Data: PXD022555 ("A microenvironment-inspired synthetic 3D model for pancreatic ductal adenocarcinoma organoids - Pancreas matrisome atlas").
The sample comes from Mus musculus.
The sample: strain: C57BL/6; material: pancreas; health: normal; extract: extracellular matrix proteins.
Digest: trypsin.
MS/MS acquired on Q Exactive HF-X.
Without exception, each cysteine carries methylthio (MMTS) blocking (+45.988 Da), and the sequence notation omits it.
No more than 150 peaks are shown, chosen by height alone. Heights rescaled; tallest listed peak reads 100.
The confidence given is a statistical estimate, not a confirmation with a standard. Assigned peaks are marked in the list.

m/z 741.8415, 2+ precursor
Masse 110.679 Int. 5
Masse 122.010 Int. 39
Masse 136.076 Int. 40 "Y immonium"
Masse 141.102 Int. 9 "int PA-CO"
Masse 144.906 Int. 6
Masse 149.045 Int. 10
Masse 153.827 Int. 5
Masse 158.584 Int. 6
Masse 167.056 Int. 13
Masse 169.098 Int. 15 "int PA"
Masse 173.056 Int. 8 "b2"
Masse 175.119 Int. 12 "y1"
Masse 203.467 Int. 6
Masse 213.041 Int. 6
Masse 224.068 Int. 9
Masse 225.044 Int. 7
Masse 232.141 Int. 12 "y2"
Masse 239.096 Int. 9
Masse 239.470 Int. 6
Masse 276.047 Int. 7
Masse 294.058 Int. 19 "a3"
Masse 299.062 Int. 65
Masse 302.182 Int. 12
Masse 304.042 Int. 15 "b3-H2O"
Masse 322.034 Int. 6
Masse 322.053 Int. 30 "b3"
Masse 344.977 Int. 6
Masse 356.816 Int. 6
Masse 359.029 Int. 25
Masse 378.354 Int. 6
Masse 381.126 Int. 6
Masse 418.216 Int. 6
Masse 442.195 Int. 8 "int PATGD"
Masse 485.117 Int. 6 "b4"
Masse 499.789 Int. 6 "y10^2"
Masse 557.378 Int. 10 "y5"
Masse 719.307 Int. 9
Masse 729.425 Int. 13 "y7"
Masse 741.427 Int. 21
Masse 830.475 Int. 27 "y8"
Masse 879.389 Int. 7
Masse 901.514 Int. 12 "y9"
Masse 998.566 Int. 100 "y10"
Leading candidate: (+27.99)-GSCYPATGDLLVGR [probable]
Elemental formula: C62H99N17O21S2
Precursor error: +2.8 ppm
Cleavages seen: 9 of 13
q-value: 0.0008
Neutral mass: 1481.668 Da